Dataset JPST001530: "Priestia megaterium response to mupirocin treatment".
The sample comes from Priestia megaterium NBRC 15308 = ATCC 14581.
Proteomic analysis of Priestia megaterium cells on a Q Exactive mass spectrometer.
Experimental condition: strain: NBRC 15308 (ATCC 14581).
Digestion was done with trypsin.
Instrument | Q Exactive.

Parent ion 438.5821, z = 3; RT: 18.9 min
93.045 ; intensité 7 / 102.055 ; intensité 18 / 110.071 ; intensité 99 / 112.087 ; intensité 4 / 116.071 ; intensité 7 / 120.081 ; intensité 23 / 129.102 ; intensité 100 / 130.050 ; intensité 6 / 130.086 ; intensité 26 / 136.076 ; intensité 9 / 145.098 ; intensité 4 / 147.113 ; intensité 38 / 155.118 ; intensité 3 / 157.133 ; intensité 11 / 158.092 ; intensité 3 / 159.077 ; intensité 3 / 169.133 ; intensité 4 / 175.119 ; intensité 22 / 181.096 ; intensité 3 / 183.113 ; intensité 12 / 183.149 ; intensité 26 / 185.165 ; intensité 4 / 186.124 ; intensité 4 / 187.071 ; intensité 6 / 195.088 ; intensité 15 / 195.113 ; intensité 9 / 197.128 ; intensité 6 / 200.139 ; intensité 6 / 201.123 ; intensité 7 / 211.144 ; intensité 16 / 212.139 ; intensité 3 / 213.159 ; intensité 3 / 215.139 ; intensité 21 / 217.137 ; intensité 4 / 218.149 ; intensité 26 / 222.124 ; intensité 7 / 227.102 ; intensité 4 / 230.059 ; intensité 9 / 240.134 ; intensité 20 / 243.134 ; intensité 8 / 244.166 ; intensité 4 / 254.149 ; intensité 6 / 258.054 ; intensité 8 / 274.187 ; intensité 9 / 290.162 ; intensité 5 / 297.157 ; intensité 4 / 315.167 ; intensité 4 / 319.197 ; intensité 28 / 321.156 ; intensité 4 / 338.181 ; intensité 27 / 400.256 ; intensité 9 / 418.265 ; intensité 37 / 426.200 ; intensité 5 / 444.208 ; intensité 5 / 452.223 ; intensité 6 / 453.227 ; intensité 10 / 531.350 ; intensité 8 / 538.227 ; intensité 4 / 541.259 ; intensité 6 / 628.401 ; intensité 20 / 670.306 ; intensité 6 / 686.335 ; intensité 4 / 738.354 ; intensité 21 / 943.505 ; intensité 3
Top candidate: LEKGEEPIVTAK, firm
Molecular formula: C58H100N14O20; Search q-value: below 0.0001; Species: Priestia megaterium
Fragment ions:
| m/z | ion |
|---|---|
| 102.055 | imm. E |
| 129.102 | y1-H2O |
| 130.086 | y1-NH3 |
| 147.113 | y1 |
| 200.139 | y2-H2O |
| 201.123 | y2-NH3 |
| 215.139 | a2 |
| 218.149 | y2 |
| 243.134 | b2 |
| 297.157 | EKG-H2O internal |
| 315.167 | EKG internal |
| 319.197 | y3 |
| 400.256 | y4-H2O |
| 418.265 | y4 |
| 444.208 | EKGE internal |
| 531.350 | y5 |
| 628.401 | y6 |
| 686.335 | b6 |
| 943.505 | y9 |